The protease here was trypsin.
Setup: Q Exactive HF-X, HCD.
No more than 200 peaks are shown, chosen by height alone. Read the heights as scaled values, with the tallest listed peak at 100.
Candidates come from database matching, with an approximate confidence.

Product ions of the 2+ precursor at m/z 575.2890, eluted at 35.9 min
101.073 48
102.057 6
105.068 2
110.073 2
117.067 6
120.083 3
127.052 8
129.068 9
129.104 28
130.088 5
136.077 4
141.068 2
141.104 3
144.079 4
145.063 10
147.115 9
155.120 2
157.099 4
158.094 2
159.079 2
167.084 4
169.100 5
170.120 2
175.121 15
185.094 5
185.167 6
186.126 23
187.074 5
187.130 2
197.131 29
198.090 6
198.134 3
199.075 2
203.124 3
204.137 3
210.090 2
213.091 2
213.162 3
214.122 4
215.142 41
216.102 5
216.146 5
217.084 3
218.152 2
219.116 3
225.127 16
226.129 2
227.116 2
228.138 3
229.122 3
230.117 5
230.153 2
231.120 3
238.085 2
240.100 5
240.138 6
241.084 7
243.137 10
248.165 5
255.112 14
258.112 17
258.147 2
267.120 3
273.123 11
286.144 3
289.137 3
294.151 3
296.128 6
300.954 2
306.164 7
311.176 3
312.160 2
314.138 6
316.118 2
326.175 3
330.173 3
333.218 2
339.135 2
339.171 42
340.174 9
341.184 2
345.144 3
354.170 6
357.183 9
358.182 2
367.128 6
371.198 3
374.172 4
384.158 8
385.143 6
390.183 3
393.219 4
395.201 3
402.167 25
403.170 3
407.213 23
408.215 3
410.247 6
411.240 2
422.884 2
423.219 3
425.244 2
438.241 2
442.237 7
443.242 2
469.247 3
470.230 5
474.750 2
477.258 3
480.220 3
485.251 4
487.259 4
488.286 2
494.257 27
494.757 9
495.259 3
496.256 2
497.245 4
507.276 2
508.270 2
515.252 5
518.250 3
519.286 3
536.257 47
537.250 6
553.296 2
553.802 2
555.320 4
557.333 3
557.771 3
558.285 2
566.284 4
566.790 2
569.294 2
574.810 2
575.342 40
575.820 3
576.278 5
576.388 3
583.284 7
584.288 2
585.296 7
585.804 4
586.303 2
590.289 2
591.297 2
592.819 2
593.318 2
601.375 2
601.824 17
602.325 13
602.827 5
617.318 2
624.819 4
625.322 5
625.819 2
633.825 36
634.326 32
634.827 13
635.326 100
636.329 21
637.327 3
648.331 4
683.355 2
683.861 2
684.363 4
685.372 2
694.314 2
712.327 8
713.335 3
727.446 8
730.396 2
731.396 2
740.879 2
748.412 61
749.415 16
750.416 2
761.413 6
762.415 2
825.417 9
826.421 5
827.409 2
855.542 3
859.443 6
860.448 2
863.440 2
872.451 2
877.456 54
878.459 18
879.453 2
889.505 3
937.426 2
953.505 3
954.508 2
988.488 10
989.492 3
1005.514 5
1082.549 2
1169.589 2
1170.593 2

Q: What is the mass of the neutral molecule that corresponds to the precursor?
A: By the relation M = (m/z − 1.00728) × 2, M is 1148.563 Da.

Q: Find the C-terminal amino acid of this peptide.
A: Arginine, R.

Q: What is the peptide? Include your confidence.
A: GSQEIVETMR
Confidence: almost certain

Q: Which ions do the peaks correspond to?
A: imm Q 101.073, imm E 102.057, a2 117.067, b2-18 127.052, b2 145.063, y1-17 158.094, y1 175.121, internal IV-28 185.167, internal SQ-18 198.090, internal IV 213.162, internal SQ 216.102, internal VE 229.122, internal QE-28 230.117, internal QE-18 240.100, b3-18 255.112, internal QE 258.112, b3 273.123, y2-17 289.137, y2 306.164, internal VET-18 312.160, internal VET 330.173, internal SQE 345.144, internal QEI 371.198, a4 374.172, b4-18 384.158, b4-17 385.143, y3-17 390.183, b4 402.167, b4 M+1 403.170, y3 407.213, y3 M+1 408.215, a5 487.259, y8-18(2+) 494.257, y8-18(2+) M+1 494.757, y8-18(2+) M+2 495.259, b5-18 497.245, b5 515.252, y4-18 518.250, y4 536.257, prec-18(2+) 566.284, prec-18(2+) M+1 566.790, y5-18 617.318, y5 635.326, y5 M+1 636.329, y5 M+2 637.327, y6-18 730.396, y6 748.412, y6 M+1 749.415, y6 M+2 750.416, y7-18 859.443, y7-18 M+1 860.448, y7 877.456, y7 M+1 878.459, y8-17 988.488, y8-17 M+1 989.492, y8 1005.514
Looks chimeric with: EINVPSEKLESTM[Oxidation]TK, 3+, precursor 574.63. Ions: y1 147.115, b2 243.137, y2 248.165, b3 357.183, y3 395.201, y5 583.284, y6 712.327, y7 825.417, y8 953.505, y9 1082.549, y10 1169.589